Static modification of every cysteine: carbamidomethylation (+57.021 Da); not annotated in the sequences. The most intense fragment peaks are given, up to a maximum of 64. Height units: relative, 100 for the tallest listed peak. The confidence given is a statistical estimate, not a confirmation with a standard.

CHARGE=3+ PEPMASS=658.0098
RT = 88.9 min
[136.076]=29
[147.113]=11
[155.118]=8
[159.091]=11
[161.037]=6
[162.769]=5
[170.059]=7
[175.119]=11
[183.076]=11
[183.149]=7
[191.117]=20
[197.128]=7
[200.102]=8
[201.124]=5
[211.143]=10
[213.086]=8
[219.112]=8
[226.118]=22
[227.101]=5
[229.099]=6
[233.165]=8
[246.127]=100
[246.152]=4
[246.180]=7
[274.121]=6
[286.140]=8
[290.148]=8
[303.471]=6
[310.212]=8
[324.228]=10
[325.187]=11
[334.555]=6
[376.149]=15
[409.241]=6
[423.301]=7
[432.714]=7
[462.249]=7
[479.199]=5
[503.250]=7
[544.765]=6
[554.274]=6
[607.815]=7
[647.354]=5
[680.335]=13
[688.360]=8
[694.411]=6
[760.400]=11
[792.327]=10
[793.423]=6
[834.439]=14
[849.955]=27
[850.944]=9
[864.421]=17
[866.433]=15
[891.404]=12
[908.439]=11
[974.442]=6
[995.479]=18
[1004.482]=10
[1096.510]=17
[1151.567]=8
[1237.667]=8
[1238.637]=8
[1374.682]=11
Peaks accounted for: {"147.113": "y1", "246.180": "y2", "409.241": "y3", "694.411": "y6", "1237.667": "y11", "849.955": "y15++", "274.121": "b2", "246.127": "a2", "325.187": "int(PQV)", "136.076": "imm(Y)", "159.091": "imm(W)"}
Peptide: CIPQVHGATWQTLAYVK
Est. probability: 0.90
Modified residues: only the fixed ones | Theoretical neutral mass: 1971.0037 Da | Mass error: +2.0 ppm | Explained intensity: 32% | Cleavages seen: 6 of 16 | Measured neutral mass: 1971.008 Da
Likely interfering peptide: FATSDLNDLYR, 2+, precursor 657.82. Ions: y1 175.119, b2 219.112, y5 680.335, y6 793.423, y7 908.439, y8 995.479

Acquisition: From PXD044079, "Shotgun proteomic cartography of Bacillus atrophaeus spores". Species of origin: Bacillus atrophaeus ATCC 9372. The sample: strain: ATCC 9372; material: spores; extract: SDS-PAGE single band, trypsin digest. Enzymatic digestion was performed using trypsin. The data come from Q Exactive HF.